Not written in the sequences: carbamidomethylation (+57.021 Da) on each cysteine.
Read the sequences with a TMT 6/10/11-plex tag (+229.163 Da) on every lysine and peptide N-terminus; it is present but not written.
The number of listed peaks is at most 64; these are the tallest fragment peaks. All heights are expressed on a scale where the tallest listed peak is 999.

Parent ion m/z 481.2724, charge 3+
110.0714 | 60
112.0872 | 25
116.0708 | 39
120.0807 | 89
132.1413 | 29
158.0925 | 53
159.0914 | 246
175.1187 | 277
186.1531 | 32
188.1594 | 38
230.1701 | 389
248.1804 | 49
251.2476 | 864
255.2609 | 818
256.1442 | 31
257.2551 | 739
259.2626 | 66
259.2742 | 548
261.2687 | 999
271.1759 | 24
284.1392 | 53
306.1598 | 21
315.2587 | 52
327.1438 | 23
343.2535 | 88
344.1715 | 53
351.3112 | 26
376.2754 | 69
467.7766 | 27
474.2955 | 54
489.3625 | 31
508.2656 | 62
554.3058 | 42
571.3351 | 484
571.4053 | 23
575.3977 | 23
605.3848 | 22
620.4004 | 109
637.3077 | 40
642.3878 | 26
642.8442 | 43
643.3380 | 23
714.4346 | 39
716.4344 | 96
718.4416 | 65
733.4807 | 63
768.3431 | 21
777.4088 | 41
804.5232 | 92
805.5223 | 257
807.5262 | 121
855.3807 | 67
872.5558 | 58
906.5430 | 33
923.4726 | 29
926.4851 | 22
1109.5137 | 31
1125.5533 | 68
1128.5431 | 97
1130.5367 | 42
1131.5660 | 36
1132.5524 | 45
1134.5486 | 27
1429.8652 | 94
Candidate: KSMEFWR, very likely, 90%
Matched intensity: 16%
Bonds covered: 5 of 6
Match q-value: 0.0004
Neutral mass: 1440.795 Da
Peak identities:
110.0714 | 60 "unknown"
112.0872 | 25 "Imm-R-NH3"
116.0708 | 39 "unknown"
120.0807 | 89 "Imm-F"
132.1413 | 29 "unknown"
158.0925 | 53 "y1-NH3"
159.0914 | 246 "Imm-W"
175.1187 | 277 "y1"
186.1531 | 32 "unknown"
188.1594 | 38 "unknown"
230.1701 | 389 "cleaved tag"
248.1804 | 49 "unknown"
251.2476 | 864 "unknown"
255.2609 | 818 "unknown"
256.1442 | 31 "unknown"
257.2551 | 739 "unknown"
259.2626 | 66 "unknown"
259.2742 | 548 "unknown"
261.2687 | 999 "unknown"
271.1759 | 24 "unknown"
284.1392 | 53 "unknown"
306.1598 | 21 "unknown"
315.2587 | 52 "unknown"
327.1438 | 23 "unknown"
343.2535 | 88 "unknown"
344.1715 | 53 "y2-NH3"
351.3112 | 26 "unknown"
376.2754 | 69 "unknown"
467.7766 | 27 "b4 2+"
474.2955 | 54 "unknown"
489.3625 | 31 "unknown"
508.2656 | 62 "y3"
554.3058 | 42 "unknown"
571.3351 | 484 "unknown"
571.4053 | 23 "unknown"
575.3977 | 23 "unknown"
605.3848 | 22 "unknown"
620.4004 | 109 "unknown"
637.3077 | 40 "y4"
642.3878 | 26 "unknown"
642.8442 | 43 "unknown"
643.3380 | 23 "unknown"
714.4346 | 39 "unknown"
716.4344 | 96 "unknown"
718.4416 | 65 "unknown"
733.4807 | 63 "unknown"
768.3431 | 21 "y5"
777.4088 | 41 "unknown"
804.5232 | 92 "unknown"
805.5223 | 257 "unknown"
807.5262 | 121 "unknown"
855.3807 | 67 "y6"
872.5558 | 58 "unknown"
906.5430 | 33 "unknown"
923.4726 | 29 "unknown"
926.4851 | 22 "unknown"
1109.5137 | 31 "unknown"
1125.5533 | 68 "unknown"
1128.5431 | 97 "unknown"
1130.5367 | 42 "unknown"
1131.5660 | 36 "unknown"
1132.5524 | 45 "unknown"
1134.5486 | 27 "unknown"
1429.8652 | 94 "unknown"

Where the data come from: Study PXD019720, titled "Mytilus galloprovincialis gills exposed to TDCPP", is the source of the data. Sample: Mytilus galloprovincialis. Sample details: run type: fraction series; material: gills; mixed conditions: control, solvent control (acetone) and TDCPP 10 µg/L at 7 and 28 days; extract: high pH reversed-phase peptide fraction; fraction: fraction 8. The enzyme used for digestion was trypsin. The experiment used LTQ Orbitrap Elite as its mass spectrometer.